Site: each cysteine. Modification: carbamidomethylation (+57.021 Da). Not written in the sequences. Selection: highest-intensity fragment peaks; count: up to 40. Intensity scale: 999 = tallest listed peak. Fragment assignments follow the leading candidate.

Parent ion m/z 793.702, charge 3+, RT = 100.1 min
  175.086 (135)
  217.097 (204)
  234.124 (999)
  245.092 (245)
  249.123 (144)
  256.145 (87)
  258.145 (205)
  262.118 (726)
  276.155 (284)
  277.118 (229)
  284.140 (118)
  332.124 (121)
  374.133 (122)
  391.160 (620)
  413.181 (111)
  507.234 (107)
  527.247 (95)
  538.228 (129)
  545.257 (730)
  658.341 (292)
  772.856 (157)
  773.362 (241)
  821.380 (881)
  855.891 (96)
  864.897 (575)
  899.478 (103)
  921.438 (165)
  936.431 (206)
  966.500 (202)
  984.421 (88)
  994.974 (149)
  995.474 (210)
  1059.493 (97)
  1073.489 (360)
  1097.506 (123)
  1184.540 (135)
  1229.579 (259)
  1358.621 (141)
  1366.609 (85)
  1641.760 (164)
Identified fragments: 234.12 is a2, 245.09 is b2-NH3, 249.12 is internal FE-CO, 256.15 is internal PW-CO, 258.15 is y2-H2O, 262.12 is b2, 276.16 is y2, 277.12 is internal FE, 284.14 is internal PW, 374.13 is b3-NH3, 391.16 is b3, 413.18 is internal PWE, 527.25 is y5-H2O, 538.23 is b4, 545.26 is y5, 658.34 is y6, 772.86 is y13^2+, 773.36 is y7, 821.38 is y14^2+, 855.89 is y15-H2O^2+, 864.90 is y15^2+, 921.44 is y16^2+, 936.43 is y8, 1059.49 is y18^2+, 1073.49 is y9, 1229.58 is y11, 1358.62 is y12, 1641.76 is y14
Rank 1: NFEFLSPWEGVHYDLPGDEK [0.99]
Theoretical neutral mass: 2378.0855 Da | Matched intensity: 84% | Cleavages seen: 14 of 19 | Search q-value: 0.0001 | Protein match: NADH-quinone oxidoreductase subunit C (nuoC, A0A3G8M2V6) | Location: 178-197

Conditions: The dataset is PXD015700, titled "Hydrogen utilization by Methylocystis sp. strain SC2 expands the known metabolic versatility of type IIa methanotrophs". Sample origin: Methylocystis hydrogenophila. Sample details: strain: SC2; material: cells. Proteolysis was carried out with trypsin. MS instrument: Q Exactive.